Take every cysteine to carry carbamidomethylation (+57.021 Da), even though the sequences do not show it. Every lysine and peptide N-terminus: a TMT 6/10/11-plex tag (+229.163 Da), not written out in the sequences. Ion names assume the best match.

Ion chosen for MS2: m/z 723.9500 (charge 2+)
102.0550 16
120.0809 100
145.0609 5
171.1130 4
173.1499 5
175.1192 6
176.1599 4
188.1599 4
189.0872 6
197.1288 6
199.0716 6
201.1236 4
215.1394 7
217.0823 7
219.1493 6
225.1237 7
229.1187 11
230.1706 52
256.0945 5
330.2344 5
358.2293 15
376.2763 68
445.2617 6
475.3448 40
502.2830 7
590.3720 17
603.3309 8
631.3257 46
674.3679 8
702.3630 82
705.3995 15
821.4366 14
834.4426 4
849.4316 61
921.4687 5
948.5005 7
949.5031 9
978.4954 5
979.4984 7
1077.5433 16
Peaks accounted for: 376.2763 (y1 +K), 102.0550 (imm. E), 230.1706 (whole tag)
Rank 1: EAQLLSLSK
Probability: 60%

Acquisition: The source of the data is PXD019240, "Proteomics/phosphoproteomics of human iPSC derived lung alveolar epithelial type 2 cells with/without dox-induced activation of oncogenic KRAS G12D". Species: Homo sapiens. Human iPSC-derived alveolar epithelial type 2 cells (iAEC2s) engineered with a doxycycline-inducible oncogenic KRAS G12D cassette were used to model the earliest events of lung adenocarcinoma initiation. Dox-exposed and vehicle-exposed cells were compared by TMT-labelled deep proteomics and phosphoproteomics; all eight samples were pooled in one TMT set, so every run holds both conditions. Recorded for this sample: strain: iPSC line with NKX2-1 GFP and SFTPC tdTomato reporters; material: iPSC-derived alveolar epithelial type 2 cells; genotype: doxycycline-inducible KRAS G12D in AAVS1; extract: whole proteome; tmt mix: doxycycline vs vehicle. The enzyme used for digestion was trypsin. The experiment used Q Exactive HF-X as its mass spectrometer. The peak lists were processed by MaxQuant, which moves fragments of known charge to their 1+ m/z.